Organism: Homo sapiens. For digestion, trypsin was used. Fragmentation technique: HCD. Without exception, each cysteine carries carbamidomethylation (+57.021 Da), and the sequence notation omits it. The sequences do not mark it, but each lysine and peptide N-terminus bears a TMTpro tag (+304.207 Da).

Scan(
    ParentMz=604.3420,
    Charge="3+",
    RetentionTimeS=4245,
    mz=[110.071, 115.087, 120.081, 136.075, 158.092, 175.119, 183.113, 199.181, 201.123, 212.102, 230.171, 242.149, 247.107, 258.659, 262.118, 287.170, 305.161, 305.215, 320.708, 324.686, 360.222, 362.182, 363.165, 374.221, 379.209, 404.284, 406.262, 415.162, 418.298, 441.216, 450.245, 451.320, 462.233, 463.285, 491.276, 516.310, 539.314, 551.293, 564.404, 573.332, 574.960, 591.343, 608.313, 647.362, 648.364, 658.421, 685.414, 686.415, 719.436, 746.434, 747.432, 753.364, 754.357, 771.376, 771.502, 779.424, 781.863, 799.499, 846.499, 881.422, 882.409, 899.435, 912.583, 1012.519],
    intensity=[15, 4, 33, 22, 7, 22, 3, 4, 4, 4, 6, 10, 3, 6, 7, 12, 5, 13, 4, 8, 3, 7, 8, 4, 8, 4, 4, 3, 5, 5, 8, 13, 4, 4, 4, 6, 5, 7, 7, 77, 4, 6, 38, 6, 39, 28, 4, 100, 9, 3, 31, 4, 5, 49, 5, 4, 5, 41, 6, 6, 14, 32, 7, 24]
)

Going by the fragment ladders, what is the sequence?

The neutral mass of the precursor (m/z 604.3420, 3+) is 1810.004 Da.

y ions read from the C-terminal end; the starting point is water plus a proton (19.018):
y1 175.119: +156.101 = R
y3 379.209: +204.090 = a gap (could be F + G, in either order)
y4 450.245: +71.036 = A
y5 551.293: +101.048 = T
y6 608.313: +57.020 = G
y7 771.376: +163.063 = Y
y8 899.435: +128.059 = Q
y9 1012.519: +113.084 = L/I
Remainder from the last y ion to MH+: 798.49 = an open gap

Reading the b ions from the N-terminus, with a proton (1.007) as the start:
b2 516.310: +515.303 = a gap (could be N + P, after taking off the terminal +304.21, in either order)
b3 573.332: +57.022 = G
b4 686.415: +113.083 = L/I
b5 799.499: +113.084 = L/I
b6 912.583: +113.084 = L/I

That gives <gap 515.303>GLLLQYGTA<gap 204.090>R; these steps do not settle the rest. Leu and Ile weigh the same, so both are written L.

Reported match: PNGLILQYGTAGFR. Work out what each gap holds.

515.303 Da is (tmtpro)-PN, whose residues add up to 515.303.
204.090 Da is GF, whose residues add up to 204.090.
Whole peptide: calculated 1810.006 Da, measured 1810.004.

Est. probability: 0.99
Fragment matches: 175.119 = y1 +R; 379.209 = y3 +GF; 450.245 = y4 +A; 551.293 = y5 +T; 608.313 = y6 +G; 771.376 = y7 +Y; 899.435 = y8 +Q; 1012.519 = y9 +L; 648.364 = y12++ +GLI; 516.310 = b2 +PN; 573.332 = b3 +G; 686.415 = b4 +L; 799.499 = b5 +I; 912.583 = b6 +L; 158.092 = y1-NH3; 305.161 = y2-NH3; 362.182 = y3-NH3; 753.364 = y7-H2O; 754.357 = y7-NH3; 881.422 = y8-H2O; 882.409 = y8-NH3; 441.216 = y8-H2O++; 658.421 = a4; 771.502 = a5; 242.149 = int. LQ; 462.233 = int. LQYG; 120.081 = imm F; 136.075 = imm Y; 305.215 = tag ion